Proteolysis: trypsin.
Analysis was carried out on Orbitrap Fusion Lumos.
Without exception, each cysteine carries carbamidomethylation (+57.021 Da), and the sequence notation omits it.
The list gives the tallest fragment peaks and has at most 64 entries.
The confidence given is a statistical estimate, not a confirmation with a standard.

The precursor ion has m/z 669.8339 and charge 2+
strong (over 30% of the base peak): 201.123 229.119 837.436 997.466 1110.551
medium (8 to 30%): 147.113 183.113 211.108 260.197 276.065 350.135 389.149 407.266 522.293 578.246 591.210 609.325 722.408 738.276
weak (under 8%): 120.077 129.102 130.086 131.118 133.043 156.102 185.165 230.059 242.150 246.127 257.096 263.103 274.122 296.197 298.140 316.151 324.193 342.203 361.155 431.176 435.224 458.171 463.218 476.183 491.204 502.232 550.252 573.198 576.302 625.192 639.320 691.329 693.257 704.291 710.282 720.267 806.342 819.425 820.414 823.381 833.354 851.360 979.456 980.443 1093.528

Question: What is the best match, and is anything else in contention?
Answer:
#1 EVICDLSDFLK [99%]

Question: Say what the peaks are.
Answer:
129.102  y1-H2O
130.086  y1-NH3
133.043  immonium C(cam)
147.113  y1
201.123  a2
211.108  b2-H2O
229.119  b2
246.127  int(IC-CO)
260.197  y2
263.103  int(DF)
274.122  int(IC)
276.065  int(CD)
298.140  int(DLS-H2O)
316.151  int(DLS)
324.193  b3-H2O
342.203  b3
350.135  int(SDF)
389.149  int(ICD)
407.266  y3
431.176  int(DLSD)
463.218  int(LSDF)
476.183  int(CDLS)
502.232  b4
522.293  y4
609.325  y5
722.408  y6
819.425  y7-H2O
820.414  y7-NH3
837.436  y7
979.456  y8-H2O
980.443  y8-NH3
997.466  y8
1093.528  y9-NH3
1110.551  y9